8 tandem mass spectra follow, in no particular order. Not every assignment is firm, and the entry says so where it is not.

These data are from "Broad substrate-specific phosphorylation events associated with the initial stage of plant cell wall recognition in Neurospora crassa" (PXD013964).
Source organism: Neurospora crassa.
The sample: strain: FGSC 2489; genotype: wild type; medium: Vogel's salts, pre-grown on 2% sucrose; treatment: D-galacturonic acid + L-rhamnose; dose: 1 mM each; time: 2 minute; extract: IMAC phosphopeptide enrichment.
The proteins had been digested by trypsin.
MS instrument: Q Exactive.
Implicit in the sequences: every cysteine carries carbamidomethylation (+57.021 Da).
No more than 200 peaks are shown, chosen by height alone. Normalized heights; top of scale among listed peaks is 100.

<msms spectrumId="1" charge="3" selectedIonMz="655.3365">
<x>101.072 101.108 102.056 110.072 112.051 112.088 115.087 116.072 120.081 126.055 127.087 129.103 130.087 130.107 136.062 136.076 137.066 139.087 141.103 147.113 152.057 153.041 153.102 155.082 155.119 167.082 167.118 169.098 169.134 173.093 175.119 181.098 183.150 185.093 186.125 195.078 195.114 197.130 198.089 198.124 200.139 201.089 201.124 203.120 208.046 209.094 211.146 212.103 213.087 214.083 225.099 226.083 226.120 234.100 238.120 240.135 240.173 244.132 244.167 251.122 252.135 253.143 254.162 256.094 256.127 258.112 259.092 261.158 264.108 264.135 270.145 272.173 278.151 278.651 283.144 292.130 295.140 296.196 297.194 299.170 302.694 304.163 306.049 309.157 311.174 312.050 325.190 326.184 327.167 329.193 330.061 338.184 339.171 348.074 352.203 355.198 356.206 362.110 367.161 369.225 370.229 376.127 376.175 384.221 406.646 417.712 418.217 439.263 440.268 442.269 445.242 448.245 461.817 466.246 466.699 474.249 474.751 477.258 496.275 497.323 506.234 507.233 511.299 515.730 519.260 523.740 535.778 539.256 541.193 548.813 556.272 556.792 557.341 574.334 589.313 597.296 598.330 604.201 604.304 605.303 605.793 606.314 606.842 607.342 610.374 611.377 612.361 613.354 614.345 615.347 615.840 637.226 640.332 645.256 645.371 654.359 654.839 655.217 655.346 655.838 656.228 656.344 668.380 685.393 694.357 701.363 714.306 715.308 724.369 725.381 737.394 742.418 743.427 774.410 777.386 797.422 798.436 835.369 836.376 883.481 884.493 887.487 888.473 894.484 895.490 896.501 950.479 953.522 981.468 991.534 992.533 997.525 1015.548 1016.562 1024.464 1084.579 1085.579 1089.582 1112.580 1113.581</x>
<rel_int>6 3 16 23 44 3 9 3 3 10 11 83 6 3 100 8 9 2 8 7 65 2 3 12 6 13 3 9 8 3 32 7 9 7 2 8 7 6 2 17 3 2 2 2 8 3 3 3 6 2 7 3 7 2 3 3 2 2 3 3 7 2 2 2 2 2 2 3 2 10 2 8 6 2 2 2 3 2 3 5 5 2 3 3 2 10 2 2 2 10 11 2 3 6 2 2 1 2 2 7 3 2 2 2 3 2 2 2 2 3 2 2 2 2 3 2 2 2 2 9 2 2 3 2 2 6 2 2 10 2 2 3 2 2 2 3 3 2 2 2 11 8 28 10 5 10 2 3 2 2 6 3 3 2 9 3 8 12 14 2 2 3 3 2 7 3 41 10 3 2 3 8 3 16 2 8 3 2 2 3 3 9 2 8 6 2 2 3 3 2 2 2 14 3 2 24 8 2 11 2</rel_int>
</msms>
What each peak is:
y1	147.113
y2	244.167
y4	497.323
y6	685.393
y7	742.418
b2	200.139
b7	611.377
y1-H2O	129.103
y1-NH3	130.087
y6-NH3	668.380
y10-H3PO4	953.522
y10-H3PO4^2	477.258
b3-NH3	296.196
b7-H2O^2	297.194
b9-H2O^2	369.225
b11-H2O^2	448.245
a1	101.108
imm. R-NH3	112.088
y1-H2O iso1	130.107
y7 iso1	743.427
Proposed peptide: KALAGGLGSGTAS(ph)AGSTPRPK
Reliability: doubtful, 20%
Alternative assignments: KALAGGLGS(ph)GTASAGSTPRPK (doubtful, 5%)
Same sequence; the site is what is uncertain.

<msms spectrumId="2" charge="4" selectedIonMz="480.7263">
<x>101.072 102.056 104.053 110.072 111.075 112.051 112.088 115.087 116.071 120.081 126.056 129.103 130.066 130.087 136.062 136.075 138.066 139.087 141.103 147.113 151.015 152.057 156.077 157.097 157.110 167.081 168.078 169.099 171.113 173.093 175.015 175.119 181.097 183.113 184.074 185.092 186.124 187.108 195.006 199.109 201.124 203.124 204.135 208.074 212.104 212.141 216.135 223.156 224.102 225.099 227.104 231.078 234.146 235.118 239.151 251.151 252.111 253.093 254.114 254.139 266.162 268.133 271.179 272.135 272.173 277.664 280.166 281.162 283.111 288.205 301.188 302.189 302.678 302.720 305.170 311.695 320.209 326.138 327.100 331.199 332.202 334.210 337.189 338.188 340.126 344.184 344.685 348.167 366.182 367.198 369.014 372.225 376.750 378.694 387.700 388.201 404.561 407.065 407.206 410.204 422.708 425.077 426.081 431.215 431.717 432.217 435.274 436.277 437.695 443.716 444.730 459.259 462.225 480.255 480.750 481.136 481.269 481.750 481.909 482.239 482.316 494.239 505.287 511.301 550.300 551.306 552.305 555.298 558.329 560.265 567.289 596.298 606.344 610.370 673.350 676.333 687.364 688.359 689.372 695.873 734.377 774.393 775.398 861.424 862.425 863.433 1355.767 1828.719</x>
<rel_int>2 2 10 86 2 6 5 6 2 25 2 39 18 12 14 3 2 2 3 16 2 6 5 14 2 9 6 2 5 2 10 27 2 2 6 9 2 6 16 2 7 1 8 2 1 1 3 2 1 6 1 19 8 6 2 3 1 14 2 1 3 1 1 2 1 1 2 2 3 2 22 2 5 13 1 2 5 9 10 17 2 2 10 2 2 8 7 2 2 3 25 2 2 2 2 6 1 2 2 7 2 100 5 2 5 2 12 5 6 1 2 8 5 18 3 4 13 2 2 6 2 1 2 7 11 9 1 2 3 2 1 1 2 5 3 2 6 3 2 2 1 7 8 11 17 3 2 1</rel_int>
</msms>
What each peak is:
y1	147.113
y2	204.135
y3	301.188
y4	372.225
y5	459.259
y6	558.329
y7	689.372
b2^2	129.103
b4^2	216.135
y1-NH3	130.087
y2-H2O	186.124
y2-NH3	187.108
y8-NH3^2	410.204
b8-NH3^2	443.716
imm. M	104.053
imm. F	120.081
y3 iso1	302.189
Proposed peptide: KKSSPMM(ox)PT(ph)FMVSAPGK
Reliability: doubtful, 30%
Alternative assignments: KKSS(ph)PM(ox)MPTFMVSAPGK (doubtful, 25%); KKSSPM(ox)MPT(ph)FMVSAPGK (doubtful, 25%); KKSSPMMPT(ph)FM(ox)VSAPGK (doubtful, 10%)
Same sequence; the site is what is uncertain.

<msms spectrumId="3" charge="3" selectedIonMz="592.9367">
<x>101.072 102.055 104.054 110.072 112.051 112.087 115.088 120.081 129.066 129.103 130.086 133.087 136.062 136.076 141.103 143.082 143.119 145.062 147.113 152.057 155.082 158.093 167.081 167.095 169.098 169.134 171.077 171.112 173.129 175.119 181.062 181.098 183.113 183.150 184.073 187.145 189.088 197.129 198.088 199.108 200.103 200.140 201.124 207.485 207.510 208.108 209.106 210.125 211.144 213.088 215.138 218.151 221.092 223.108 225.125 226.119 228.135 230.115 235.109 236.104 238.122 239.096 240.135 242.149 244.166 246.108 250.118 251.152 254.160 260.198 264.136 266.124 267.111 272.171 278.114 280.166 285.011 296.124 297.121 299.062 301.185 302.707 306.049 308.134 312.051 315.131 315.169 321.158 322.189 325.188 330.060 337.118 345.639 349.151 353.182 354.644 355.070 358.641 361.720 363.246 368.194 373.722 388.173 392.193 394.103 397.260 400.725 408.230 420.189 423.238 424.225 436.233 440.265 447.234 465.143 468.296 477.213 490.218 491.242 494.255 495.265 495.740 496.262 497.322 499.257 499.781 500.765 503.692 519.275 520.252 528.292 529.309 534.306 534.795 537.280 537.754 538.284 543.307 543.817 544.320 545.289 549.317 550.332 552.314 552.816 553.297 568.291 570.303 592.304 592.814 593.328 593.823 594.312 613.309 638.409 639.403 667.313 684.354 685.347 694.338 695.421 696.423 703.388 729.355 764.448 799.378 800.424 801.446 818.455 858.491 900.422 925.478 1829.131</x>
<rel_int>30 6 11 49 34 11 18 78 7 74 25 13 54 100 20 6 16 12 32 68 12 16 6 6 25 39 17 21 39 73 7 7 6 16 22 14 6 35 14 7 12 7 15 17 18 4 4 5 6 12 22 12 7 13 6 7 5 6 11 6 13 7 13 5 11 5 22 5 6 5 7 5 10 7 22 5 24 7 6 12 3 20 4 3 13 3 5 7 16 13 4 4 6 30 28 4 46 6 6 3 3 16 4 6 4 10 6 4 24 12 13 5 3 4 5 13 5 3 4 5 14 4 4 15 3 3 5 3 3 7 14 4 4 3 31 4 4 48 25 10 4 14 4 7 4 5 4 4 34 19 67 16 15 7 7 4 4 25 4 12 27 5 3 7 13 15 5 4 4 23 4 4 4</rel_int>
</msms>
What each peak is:
y1	147.113
y2	260.198
y3	397.260
y4	468.296
y6	638.409
y7	695.421
y8	858.491
b2	145.062
b3	246.108
y1-H2O	129.103
y1-NH3	130.086
y10-H3PO4^2	499.781
y11-H3PO4^2	528.292
b4-H2O	315.131
imm. H	110.072
imm. Y	136.076
y7 iso1	696.423
Proposed peptide: SGTSYGAGS(ph)AYGGIAHLK
Reliability: tentative, 55%
Alternative assignments: SGTS(ph)YGAGSAYGGIAHLK (doubtful, 15%); SGT(ph)SYGAGSAYGGIAHLK (doubtful, 5%); SGTSY(ph)GAGSAYGGIAHLK (doubtful, 5%)
Same sequence; the site is what is uncertain.

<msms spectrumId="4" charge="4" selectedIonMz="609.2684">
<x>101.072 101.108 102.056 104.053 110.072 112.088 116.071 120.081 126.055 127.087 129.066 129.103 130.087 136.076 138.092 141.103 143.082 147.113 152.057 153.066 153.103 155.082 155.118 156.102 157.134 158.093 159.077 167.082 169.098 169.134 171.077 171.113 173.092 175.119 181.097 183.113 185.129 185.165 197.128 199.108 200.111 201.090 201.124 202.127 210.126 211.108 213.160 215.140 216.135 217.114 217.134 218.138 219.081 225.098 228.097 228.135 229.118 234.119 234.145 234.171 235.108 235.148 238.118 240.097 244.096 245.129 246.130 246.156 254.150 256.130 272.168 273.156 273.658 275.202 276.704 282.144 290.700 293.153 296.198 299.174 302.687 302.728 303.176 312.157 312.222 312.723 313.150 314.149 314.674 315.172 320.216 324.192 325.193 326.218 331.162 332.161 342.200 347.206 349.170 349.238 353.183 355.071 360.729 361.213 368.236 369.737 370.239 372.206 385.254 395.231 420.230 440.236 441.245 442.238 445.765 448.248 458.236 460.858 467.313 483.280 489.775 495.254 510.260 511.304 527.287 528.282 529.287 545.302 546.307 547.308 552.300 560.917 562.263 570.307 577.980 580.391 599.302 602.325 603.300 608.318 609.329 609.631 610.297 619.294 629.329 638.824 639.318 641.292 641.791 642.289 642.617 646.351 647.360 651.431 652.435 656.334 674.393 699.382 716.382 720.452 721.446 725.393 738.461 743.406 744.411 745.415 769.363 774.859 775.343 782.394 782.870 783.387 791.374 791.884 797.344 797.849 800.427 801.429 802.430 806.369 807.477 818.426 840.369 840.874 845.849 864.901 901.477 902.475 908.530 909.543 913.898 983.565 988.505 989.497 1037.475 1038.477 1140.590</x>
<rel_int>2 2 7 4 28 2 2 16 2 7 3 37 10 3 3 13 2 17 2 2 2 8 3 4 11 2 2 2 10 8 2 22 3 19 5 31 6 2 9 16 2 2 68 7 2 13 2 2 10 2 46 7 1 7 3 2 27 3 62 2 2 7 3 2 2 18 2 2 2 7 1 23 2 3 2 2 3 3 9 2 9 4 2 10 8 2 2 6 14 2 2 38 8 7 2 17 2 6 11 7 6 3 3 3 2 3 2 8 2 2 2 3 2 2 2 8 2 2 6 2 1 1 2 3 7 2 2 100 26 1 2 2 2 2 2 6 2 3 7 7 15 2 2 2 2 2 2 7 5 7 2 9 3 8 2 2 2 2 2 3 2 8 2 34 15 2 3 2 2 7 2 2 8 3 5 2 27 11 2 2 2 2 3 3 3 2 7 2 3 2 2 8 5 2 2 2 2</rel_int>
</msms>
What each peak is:
y1	147.113
y2	234.145
y3	349.170
y4	448.248
y5	545.302
y6	646.351
b2	229.118
b3	342.200
y1-H2O	129.103
y1-NH3	130.087
y2-H2O	216.135
y3-H2O	331.162
y5-H2O	527.287
y6-H2O^2	314.674
y14-NH3^2	797.344
y15-H3PO4^2	840.369
y16-H3PO4^2	913.898
b2-H2O	211.108
b3-H2O	324.192
b4-H2O	395.231
a1	102.056
a2	201.124
internal AP-CO	141.103
internal LA-CO	157.134
internal AP	169.098
internal PV-CO	169.134
internal TP-CO	171.113
internal TP-H2O	181.097
internal LA	185.129
internal VL-CO	185.165
internal PV	197.128
internal TP	199.108
internal VL	213.160
internal PF-CO	217.134
internal PF	245.129
internal PVD	312.157
imm. K	101.108
imm. M	104.053
imm. H	110.072
imm. R-NH3	112.088
imm. F	120.081
internal TP iso1	200.111
a2 iso1	202.127
internal PF-CO iso1	218.138
y2 iso1	235.148
internal PF iso1	246.130
b3-H2O iso1	325.193
y5 iso1	546.307
y5 iso2	547.308
y6 iso1	647.360
y14-NH3^2 iso1	797.849
y15-H3PO4^2 iso1	840.874
Proposed peptide: EVLAPFS(ph)MS(ph)HTNGRTTPVDSK
Reliability: doubtful, 20%
Alternative assignments: EVLAPFSMS(ph)HT(ph)NGRTTPVDSK (doubtful, 15%); EVLAPFS(ph)MSHT(ph)NGRTTPVDSK (doubtful, 15%); EVLAPFSMS(ph)HTNGRT(ph)TPVDSK (doubtful, 10%)
Same sequence; the site is what is uncertain.

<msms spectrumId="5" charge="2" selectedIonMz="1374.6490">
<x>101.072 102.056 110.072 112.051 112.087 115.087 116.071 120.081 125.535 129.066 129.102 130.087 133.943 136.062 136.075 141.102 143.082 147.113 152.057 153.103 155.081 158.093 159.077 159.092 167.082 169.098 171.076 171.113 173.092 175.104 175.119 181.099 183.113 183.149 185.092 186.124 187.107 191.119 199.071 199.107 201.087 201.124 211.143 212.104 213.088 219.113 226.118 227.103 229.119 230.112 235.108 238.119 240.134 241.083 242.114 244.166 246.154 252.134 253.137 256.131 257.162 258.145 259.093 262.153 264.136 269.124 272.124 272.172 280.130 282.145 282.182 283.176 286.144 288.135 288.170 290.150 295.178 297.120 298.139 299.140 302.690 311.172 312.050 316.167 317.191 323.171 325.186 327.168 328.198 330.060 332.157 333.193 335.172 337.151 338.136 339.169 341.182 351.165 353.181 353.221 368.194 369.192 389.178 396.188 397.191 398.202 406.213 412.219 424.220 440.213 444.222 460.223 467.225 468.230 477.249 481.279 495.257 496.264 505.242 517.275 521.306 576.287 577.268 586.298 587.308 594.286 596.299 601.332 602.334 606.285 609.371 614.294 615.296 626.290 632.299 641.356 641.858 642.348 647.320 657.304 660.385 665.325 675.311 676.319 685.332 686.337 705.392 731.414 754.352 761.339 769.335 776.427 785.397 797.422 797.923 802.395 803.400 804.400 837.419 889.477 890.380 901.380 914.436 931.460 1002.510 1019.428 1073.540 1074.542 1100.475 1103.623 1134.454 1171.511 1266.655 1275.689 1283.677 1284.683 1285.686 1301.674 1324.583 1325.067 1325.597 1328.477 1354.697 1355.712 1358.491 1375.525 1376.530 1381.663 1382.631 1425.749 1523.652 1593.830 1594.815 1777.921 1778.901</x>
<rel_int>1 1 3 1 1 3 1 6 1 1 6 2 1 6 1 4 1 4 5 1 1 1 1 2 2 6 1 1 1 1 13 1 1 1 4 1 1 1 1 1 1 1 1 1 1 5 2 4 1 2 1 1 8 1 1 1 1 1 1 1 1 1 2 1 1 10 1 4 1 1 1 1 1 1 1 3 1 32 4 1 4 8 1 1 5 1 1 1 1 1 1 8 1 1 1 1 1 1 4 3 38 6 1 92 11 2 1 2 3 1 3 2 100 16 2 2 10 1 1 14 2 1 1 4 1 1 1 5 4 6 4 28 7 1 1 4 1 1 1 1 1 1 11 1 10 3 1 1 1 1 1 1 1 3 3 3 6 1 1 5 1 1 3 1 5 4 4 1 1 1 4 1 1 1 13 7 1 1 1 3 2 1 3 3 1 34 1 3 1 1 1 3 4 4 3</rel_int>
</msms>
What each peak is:
y1	147.113
y2	333.193
y5	606.285
y7	901.380
y9	1100.475
y10	1171.511
y12	1381.663
b4	297.120
b5	396.188
b6	467.225
b7	614.294
b8	685.332
y1-H2O	129.102
y1-NH3	130.087
y2-NH3	316.167
y3-H2O	444.222
y6-H3PO4	675.311
y7-H3PO4	803.400
y8-H3PO4	931.460
y9-H3PO4	1002.510
y10-H3PO4	1073.540
y12-H3PO4	1283.677
y14-H3PO4	1425.749
y16-H3PO4	1593.830
y16-H3PO4^2	797.422
y18-H3PO4	1777.921
b9-H2O	754.352
a4	269.124
a5	368.194
a7	586.298
internal AA-CO	115.087
internal GA	129.066
internal PA-CO	141.102
internal AA	143.082
internal AS	159.077
internal PS-H2O	167.082
internal PA	169.098
internal AV	171.113
internal TP-H2O	181.099
internal PI-CO	183.149
internal PS	185.092
internal AF-CO	191.119
internal TP	199.107
internal PI	211.143
internal AF	219.113
internal SPA-H2O	238.119
internal PAA	240.134
internal SPA	256.131
internal QK	257.162
internal PSP-H2O	264.136
internal PSP	282.145
internal API	282.182
internal AFA	290.150
internal PAAA	311.172
internal SPAA	327.168
internal AQK	328.198
internal PSPA	353.181
internal AAPI	353.221
internal PSPAA	424.220
internal PIAAQ	481.279
internal PSPAAA	495.257
internal PAAAPI	521.306
internal PIAAQK	609.371
imm. Q	101.072
imm. E	102.056
imm. F	120.081
imm. W	159.092
b5 iso1	397.191
b6 iso1	468.230
internal PSPAAA iso1	496.264
b7 iso1	615.296
y6-H3PO4 iso1	676.319
b8 iso1	686.337
y16-H3PO4^2 iso1	797.923
y7-H3PO4 iso1	804.400
y10-H3PO4 iso1	1074.542
y12-H3PO4 iso1	1284.683
y12-H3PO4 iso2	1285.686
Proposed peptide: (pyro)-QGGAVAFASTPSPAAAPIAAQKS(ph)GSEWK
Reliability: fairly confident, 90%
Alternative assignments: (pyro)-QGGAVAFASTPSPAAAPIAAQKSGS(ph)EWK (doubtful, 5%)
Same sequence; the site is what is uncertain.

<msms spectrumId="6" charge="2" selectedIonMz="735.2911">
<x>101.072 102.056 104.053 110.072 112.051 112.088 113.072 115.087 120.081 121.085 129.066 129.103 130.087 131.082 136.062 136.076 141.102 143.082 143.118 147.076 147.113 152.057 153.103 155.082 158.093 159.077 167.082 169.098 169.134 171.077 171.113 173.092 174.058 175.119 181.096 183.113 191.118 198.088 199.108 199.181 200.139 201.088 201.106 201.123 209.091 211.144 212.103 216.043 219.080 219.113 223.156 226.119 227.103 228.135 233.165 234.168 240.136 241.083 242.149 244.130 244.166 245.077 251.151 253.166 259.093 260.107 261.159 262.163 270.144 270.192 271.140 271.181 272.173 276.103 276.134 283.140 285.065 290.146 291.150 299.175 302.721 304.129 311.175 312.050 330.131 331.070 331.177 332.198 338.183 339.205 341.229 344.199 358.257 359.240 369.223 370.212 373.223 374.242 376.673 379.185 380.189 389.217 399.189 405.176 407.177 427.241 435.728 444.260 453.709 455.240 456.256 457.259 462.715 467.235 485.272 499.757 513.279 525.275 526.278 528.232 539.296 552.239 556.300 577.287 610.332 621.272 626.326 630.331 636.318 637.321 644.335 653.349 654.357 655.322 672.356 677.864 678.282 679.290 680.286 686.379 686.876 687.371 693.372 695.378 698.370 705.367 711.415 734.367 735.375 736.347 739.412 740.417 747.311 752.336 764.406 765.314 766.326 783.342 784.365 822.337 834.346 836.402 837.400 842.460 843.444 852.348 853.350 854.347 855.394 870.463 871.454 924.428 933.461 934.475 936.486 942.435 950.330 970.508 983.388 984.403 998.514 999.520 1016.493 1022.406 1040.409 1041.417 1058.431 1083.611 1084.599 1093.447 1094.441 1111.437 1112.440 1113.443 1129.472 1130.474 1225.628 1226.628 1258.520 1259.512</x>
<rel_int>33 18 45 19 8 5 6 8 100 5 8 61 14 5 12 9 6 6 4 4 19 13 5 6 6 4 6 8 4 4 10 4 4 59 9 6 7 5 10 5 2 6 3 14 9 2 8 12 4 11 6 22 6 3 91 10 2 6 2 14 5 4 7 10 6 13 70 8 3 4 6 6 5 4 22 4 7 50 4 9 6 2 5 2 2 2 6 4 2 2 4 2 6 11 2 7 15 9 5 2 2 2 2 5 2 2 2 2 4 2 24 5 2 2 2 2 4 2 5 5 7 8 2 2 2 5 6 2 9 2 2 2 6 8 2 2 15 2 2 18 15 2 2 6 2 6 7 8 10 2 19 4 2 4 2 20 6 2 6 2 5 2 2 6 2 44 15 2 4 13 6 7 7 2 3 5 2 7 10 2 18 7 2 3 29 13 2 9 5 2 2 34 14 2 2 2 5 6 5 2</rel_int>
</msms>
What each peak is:
y1	175.119
y2	290.146
y3	405.176
y4	552.239
y8	950.330
b2	261.159
b3	332.198
b4	389.217
y1-NH3	158.093
y5-H3PO4	621.272
y6-H3PO4	678.282
y7-H3PO4	765.314
y8-H3PO4	852.348
y9-H3PO4	983.388
y10-H3PO4	1040.409
y11-H3PO4	1111.437
y12-H3PO4	1258.520
a2	233.165
internal AG-CO	101.072
internal AG	129.066
internal FA-CO	191.118
internal MS	219.080
internal FA	219.113
internal AGM	260.107
internal GMS	276.103
internal FAG	276.134
internal FAGM	407.177
imm. M	104.053
imm. R-NH3	112.088
imm. F	120.081
imm. F iso1	121.085
a2 iso1	234.168
b2 iso1	262.163
y2 iso1	291.150
y6-H3PO4 iso1	679.290
y8-H3PO4 iso1	853.350
y8-H3PO4 iso2	854.347
y10-H3PO4 iso1	1041.417
y11-H3PO4 iso1	1112.440
y11-H3PO4 iso2	1113.443
Proposed peptide: IFAGMSSGS(ph)FDDR
Reliability: fairly confident, 90%
Alternative assignments: IFAGMSS(ph)GSFDDR (doubtful, 10%)
Same sequence; the site is what is uncertain.

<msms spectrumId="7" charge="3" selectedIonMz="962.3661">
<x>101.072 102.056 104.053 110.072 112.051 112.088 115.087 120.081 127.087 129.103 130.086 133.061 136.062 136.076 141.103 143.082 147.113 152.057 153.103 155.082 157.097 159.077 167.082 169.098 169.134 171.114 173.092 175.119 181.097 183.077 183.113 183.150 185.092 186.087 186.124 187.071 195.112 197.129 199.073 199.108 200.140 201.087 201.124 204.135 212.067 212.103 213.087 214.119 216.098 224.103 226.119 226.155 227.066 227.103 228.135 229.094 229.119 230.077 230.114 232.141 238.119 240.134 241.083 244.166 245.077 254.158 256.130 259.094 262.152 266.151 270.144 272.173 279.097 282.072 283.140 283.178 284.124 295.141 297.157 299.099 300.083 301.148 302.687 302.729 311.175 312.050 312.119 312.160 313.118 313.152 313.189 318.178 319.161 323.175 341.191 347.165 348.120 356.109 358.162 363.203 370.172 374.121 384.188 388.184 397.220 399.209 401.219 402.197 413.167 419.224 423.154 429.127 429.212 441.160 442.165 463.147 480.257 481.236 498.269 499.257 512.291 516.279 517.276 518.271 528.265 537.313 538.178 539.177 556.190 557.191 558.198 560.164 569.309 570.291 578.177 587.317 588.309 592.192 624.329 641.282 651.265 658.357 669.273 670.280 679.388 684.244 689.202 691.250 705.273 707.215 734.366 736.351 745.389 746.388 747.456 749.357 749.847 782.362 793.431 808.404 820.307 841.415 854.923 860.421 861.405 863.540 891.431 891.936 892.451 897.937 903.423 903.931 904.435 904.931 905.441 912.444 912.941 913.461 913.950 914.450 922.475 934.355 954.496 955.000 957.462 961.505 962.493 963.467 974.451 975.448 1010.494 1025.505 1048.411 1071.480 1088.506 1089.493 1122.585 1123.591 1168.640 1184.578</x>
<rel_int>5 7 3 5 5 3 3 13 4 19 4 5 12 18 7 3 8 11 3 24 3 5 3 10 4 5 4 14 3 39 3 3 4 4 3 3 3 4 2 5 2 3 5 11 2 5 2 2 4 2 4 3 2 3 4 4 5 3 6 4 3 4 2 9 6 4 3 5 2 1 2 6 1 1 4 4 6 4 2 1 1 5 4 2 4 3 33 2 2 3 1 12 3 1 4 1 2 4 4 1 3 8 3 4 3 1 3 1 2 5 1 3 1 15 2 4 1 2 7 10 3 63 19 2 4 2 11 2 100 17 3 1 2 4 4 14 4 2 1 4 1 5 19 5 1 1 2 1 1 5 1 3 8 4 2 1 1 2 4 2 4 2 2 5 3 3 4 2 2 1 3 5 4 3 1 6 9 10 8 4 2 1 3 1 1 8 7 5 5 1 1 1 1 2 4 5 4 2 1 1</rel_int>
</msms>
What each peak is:
y1	147.113
y2	204.135
y3	318.178
y4	419.224
y5	516.279
y6	587.317
y7	658.357
y8	745.389
y9	860.421
y10	974.451
y11	1088.506
y1-H2O	129.103
y1-NH3	130.086
y2-H2O	186.124
y3-NH3	301.148
y4-H2O	401.219
y4-NH3	402.197
y5-H2O	498.269
y5-NH3	499.257
y6-H2O	569.309
y6-NH3	570.291
y11-NH3	1071.480
y12-NH3	1184.578
b2-H3PO4	183.077
b3-H3PO4	312.119
b4-H3PO4	441.160
b5-H3PO4	556.190
b6-H3PO4	669.273
b7-H3PO4	782.362
internal AA-CO	115.087
internal AP-CO	141.103
internal AA	143.082
internal SA	159.077
internal AP	169.098
internal PT-CO	171.114
internal AE-CO	173.092
internal PT-H2O	181.097
internal PT	199.108
internal LN-CO	200.140
internal AE	201.087
internal DL-CO	201.124
internal SAA-H2O	212.103
internal TN	216.098
internal ED-H2O	227.066
internal LN	228.135
internal NN	229.094
internal DL	229.119
internal ND	230.077
internal SAA	230.114
internal AAP	240.134
internal EE-H2O	241.083
internal ED	245.077
internal EE	259.094
internal APT	270.144
internal DY	279.097
internal PTN-H2O	295.141
internal PTN	313.152
internal EED-H2O	356.109
internal EDL	358.162
internal PTNG	370.172
internal EED	374.121
internal APTN	384.188
imm. E	102.056
imm. Y	136.076
b4-H3PO4 iso1	442.165
b5-H3PO4 iso1	557.191
b5-H3PO4 iso2	558.198
b6-H3PO4 iso1	670.280
y8 iso1	746.388
y10 iso1	975.448
Proposed peptide: (ac)-S(ph)AEEDLIDYS(ph)DDELNNDSAAPTNGK
Reliability: leaning, 70%
Alternative assignments: (ac)-S(ph)AEEDLIDY(ph)SDDELNNDSAAPTNGK (doubtful, 30%)
Same sequence; the site is what is uncertain.

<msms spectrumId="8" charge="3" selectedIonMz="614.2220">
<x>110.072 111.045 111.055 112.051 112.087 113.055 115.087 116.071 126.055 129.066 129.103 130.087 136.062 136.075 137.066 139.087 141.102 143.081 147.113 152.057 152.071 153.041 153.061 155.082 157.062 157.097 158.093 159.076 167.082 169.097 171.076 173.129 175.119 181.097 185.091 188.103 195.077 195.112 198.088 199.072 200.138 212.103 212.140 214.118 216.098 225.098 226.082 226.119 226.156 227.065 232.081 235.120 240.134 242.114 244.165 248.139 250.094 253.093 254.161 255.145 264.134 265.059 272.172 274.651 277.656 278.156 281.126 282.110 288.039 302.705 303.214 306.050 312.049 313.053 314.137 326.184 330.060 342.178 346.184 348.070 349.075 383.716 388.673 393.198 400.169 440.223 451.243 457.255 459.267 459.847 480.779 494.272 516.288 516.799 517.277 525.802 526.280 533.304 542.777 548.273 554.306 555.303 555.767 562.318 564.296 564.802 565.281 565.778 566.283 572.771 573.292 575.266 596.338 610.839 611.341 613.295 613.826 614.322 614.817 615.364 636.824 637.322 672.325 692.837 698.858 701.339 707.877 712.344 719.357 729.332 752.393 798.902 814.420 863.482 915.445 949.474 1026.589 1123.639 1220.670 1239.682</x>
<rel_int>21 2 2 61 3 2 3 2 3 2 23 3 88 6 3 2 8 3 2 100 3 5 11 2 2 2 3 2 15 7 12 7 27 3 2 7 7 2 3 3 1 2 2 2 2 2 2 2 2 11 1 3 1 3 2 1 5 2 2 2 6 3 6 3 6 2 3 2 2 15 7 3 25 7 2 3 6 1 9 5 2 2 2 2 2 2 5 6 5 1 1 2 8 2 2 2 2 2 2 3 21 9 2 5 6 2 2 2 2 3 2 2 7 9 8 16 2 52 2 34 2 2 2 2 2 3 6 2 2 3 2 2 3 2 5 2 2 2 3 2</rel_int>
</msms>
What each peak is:
y1	175.119
y3	346.184
y4	459.267
b2	216.098
y1-NH3	158.093
y8-H3PO4	915.445
b2-H2O	198.088
b2-NH3	199.072
a2	188.103
imm. H	110.072
imm. R-NH3	112.087
imm. Y	136.075
Proposed peptide: NTGDS(ph)GSEYS(ph)SHIGNR
Reliability: doubtful, 30%
Alternative assignments: NTGDS(ph)GSEYSS(ph)HIGNR (doubtful, 20%); NTGDSGS(ph)EYS(ph)SHIGNR (doubtful, 15%); NTGDSGS(ph)EYSS(ph)HIGNR (doubtful, 5%)
Same sequence; the site is what is uncertain.